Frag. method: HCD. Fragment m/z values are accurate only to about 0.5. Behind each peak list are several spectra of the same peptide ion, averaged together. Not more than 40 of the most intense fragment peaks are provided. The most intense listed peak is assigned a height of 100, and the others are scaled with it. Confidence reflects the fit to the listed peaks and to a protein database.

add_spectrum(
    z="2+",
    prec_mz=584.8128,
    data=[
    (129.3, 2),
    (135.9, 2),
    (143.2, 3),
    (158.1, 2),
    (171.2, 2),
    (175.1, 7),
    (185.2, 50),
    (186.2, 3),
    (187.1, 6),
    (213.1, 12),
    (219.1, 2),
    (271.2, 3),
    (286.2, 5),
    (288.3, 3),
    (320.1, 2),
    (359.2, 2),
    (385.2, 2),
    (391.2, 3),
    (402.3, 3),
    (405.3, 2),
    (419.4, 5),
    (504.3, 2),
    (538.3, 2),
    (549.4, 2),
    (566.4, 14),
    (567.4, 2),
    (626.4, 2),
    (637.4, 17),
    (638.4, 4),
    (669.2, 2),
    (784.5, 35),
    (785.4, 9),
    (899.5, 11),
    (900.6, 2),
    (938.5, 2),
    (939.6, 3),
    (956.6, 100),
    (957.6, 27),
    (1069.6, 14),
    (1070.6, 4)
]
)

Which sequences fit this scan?
1) VLGDFAFMLR, very strong, 99%

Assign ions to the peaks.
y1 = 175.1, a2 = 185.2, b2 = 213.1, y2-NH3 = 271.2, y2 = 288.3, b4 = 385.2, y3-NH3 = 402.3, y3 = 419.4, y4 = 566.4, y4 iso1 = 567.4, y5 = 637.4, y5 iso1 = 638.4, y6 = 784.5, y6 iso1 = 785.4, y7 = 899.5, y7 iso1 = 900.6, y8-H2O = 938.5, y8-NH3 = 939.6, y8 = 956.6, y8 iso1 = 957.6, y9 = 1069.6, y9 iso1 = 1070.6

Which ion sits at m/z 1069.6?
Assignment for m/z 1069.6: y9, i.e. the last 9 residues (LGDFAFMLR), charge 1+.

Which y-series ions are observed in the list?
y1, y2, y3, y4, y5, y6, y7, y8 and y9.

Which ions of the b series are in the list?
b2 and b4.

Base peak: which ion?
The peak at m/z 956.6 is y8: the last 8 residues (GDFAFMLR), charge 1+.